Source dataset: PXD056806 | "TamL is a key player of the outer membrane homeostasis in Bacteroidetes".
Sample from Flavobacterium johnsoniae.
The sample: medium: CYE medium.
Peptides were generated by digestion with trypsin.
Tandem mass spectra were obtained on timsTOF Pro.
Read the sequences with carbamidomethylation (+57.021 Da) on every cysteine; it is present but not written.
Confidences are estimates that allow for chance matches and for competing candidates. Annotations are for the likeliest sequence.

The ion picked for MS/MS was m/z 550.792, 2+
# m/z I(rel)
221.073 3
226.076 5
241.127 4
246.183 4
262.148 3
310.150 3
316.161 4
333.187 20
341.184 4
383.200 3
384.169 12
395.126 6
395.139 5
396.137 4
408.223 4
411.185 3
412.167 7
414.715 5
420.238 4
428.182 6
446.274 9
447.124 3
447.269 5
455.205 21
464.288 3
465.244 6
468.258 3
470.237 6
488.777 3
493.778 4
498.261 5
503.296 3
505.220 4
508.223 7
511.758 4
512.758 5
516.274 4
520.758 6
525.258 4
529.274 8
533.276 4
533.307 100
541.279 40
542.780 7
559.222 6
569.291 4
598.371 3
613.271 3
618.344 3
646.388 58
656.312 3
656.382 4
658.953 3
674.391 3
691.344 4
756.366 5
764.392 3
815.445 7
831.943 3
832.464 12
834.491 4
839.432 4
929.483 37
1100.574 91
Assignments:
- y_2, 262.15
- y_3, 333.19
- y_4, 446.27
- y_5, 533.31
- y_6, 646.39
- y_7, 832.46
- b_4, 455.21
- b_8, 839.43
- y_3-17, 316.16
- y_5-17, 516.27
- y_7-17, 815.45
- y_7-17^2+, 408.22
- y_8-17, 929.48
- y_8-17^2+, 465.24
- a_3, 241.13
- internal T[Dehydrated]NW, 384.17
Sequence: AT[Dehydrated]NWLSIASR (fairly high, 85%)
Calculated mass: 1099.5774 Da; Intensity explained: 48%; Bonds covered: 6 of 9; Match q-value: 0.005; Protein: TonB-linked outer membrane protein, SusC/RagA family (SAMN05444388_10228, A0A1M5IBV6); Organism: Flavobacterium johnsoniae; Residues whose order the peaks leave open: A1-N3, S9-R10